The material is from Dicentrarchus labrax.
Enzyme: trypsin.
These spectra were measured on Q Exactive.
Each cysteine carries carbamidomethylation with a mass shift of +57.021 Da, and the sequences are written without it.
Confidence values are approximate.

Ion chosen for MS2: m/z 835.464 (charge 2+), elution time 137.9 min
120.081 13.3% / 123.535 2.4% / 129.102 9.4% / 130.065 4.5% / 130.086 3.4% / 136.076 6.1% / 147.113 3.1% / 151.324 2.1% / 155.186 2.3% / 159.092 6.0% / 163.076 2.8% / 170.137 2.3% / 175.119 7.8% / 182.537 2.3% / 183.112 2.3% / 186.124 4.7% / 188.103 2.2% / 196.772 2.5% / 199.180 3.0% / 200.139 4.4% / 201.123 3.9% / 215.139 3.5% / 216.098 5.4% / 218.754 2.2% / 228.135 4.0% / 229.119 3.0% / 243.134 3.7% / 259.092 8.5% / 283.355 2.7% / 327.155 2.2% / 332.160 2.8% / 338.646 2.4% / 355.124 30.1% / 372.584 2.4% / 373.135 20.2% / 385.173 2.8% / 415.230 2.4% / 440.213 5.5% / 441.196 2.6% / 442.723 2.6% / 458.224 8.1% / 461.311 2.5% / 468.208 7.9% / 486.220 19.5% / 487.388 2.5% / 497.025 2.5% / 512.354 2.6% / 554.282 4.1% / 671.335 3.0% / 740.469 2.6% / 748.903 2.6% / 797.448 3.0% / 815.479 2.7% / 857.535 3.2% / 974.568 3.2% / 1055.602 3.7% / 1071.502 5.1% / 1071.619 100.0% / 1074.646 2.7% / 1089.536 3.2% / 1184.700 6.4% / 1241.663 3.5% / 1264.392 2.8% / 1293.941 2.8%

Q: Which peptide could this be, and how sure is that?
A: EENLIPYAPELLIR
Confidence: secure
Runners-up: n/a

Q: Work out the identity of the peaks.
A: 136.076 immonium Y, 175.119 y1, 200.139 NL-28 internal, 215.139 EL-28 internal, 228.135 NL internal, 243.134 EL internal, 259.092 b2, 332.160 PYA internal, 355.124 b3-18, 373.135 b3, 458.224 a4, 468.208 b4-18, 486.220 b4, 671.335 PYAPEL internal, 740.469 y6, 974.568 y8, 1071.619 y9, 1184.700 y10

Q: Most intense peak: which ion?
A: m/z 1071.619 is y9: the last 9 residues (PYAPELLIR), charge 1+.

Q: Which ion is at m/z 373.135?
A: Assignment for m/z 373.135: b3, i.e. the first 3 residues (EEN), charge 1+.

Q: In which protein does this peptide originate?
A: ER membrane protein complex subunit 1 (A0A8P4KGG6), residues 875 to 888 (shared; other genes: 4).

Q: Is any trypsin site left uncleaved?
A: Count: 0.